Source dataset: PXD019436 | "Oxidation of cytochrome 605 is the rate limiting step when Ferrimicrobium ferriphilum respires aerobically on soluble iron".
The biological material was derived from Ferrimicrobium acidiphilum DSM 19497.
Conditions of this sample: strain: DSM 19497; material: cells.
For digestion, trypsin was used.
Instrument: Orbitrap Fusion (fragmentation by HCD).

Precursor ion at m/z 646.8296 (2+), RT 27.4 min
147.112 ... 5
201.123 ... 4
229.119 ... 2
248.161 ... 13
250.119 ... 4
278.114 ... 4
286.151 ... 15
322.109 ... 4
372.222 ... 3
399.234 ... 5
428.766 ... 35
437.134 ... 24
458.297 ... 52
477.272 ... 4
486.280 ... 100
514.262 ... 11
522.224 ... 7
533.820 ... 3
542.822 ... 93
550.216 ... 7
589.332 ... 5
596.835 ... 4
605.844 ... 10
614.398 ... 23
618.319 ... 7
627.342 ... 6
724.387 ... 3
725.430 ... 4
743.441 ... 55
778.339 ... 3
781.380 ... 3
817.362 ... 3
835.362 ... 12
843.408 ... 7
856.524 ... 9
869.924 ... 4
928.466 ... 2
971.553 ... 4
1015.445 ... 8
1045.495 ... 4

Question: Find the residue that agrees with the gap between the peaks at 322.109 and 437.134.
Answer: Observed difference: 115.025. Matching residue: aspartate (D). Residue mass: 115.027.

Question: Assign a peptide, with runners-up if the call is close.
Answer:
- GC(+47.98)LDIERPITK	0.90

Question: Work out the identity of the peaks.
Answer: [(147.11, "y1"), (201.12, "internal LD-CO"), (229.12, "internal LD"), (248.16, "y2"), (286.15, "internal ER"), (322.11, "b3"), (372.22, "y6++"), (399.23, "internal IER"), (428.77, "y7++"), (437.13, "b4"), (458.30, "y4"), (477.27, "y8-H2O++"), (486.28, "y8++"), (514.26, "internal DIER"), (522.22, "a5"), (533.82, "y9-H2O++"), (542.82, "y9++"), (550.22, "b5"), (614.40, "y5"), (618.32, "y10++"), (725.43, "y6-H2O"), (743.44, "y6"), (835.36, "b7"), (856.52, "y7"), (971.55, "y8"), (1045.50, "b9")]

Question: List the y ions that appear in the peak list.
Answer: y1, y2, y4, y5, y6, y7, y8, y9 and y10.

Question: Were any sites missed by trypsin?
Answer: The peptide contains none.